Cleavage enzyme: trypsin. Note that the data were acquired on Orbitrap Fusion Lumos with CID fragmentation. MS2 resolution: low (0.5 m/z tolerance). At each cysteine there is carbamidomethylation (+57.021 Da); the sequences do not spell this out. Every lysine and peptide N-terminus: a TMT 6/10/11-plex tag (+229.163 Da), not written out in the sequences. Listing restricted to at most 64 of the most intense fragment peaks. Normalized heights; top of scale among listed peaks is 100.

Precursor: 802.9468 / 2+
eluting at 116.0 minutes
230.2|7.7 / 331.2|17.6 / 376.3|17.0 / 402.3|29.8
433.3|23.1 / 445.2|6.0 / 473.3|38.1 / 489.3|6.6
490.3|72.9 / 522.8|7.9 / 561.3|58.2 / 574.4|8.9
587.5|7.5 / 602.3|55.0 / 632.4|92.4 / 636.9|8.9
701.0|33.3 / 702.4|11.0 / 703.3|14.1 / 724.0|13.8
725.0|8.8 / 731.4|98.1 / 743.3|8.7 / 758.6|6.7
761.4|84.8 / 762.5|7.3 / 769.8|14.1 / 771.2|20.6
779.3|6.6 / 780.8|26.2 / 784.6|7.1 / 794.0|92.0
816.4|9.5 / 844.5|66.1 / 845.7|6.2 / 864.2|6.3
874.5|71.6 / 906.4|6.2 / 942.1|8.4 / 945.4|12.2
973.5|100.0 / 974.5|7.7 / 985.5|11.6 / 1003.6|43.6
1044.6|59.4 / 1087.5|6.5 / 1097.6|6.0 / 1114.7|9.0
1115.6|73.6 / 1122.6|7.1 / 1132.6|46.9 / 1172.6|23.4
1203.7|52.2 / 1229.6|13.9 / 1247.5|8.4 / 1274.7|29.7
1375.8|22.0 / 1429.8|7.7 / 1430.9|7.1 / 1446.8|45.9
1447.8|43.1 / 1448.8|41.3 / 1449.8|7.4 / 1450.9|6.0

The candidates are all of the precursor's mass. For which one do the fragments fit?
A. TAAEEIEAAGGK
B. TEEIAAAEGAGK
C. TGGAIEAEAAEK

TAAEEIEAAGGK, listed as A.

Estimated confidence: 99%
Ions assigned: 376.3 y1, 433.3 y2, 490.3 y3, 561.3 y4, 632.4 y5, 761.4 y6, 874.5 y7, 1003.6 y8, 1132.6 y9, 1203.7 y10, 1274.7 y11, 331.2 b1, 402.3 b2, 473.3 b3, 602.3 b4, 731.4 b5, 844.5 b6, 973.5 b7, 1044.6 b8, 1115.6 b9, 1172.6 b10, 1229.6 b11, 985.5 y8-H2O, 1097.6 b9-H2O, 445.2 a3, 574.4 a4, 703.3 a5, 794.0 precursor-H2O++, 762.5 y6 iso1, 974.5 b7 iso1